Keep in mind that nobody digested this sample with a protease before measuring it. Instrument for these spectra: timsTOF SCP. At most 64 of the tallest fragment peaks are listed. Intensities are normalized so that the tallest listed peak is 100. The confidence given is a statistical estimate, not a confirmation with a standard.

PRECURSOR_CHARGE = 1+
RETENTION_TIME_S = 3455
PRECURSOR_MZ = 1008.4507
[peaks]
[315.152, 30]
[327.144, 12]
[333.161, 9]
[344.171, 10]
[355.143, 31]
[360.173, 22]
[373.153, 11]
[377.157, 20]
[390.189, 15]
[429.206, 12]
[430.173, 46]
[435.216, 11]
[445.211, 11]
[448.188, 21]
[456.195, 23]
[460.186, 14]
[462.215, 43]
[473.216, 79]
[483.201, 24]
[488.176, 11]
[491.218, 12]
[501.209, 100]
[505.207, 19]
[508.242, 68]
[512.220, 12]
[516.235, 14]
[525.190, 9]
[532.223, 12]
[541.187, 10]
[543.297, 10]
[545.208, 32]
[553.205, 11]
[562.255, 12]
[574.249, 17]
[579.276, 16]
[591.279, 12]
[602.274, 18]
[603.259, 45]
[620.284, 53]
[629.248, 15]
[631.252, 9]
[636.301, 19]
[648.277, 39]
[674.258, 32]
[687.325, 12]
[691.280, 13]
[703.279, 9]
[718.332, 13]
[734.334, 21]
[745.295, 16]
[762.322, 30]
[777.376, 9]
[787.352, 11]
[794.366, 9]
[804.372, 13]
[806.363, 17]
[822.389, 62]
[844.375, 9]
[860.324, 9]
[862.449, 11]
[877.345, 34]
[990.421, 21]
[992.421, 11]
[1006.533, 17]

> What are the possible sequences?
GEWGAFNDI
Confidence in the match: secure

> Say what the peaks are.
{"int(AFN)": 333.161, "b3": 373.153, "b4": 430.173, "int(AFND)": 448.188, "int(WGAF)": 462.215, "a5": 473.216, "b5-18": 483.201, "y4-17": 491.218, "b5": 501.209, "y4": 508.242, "y5-17": 562.255, "y5": 579.276, "a6": 620.284, "y6": 636.301, "b6": 648.277, "a7": 734.334, "b7-17": 745.295, "b7": 762.322, "y7-18": 804.372, "y7": 822.389, "b8-17": 860.324, "b8": 877.345, "prec-18": 990.421}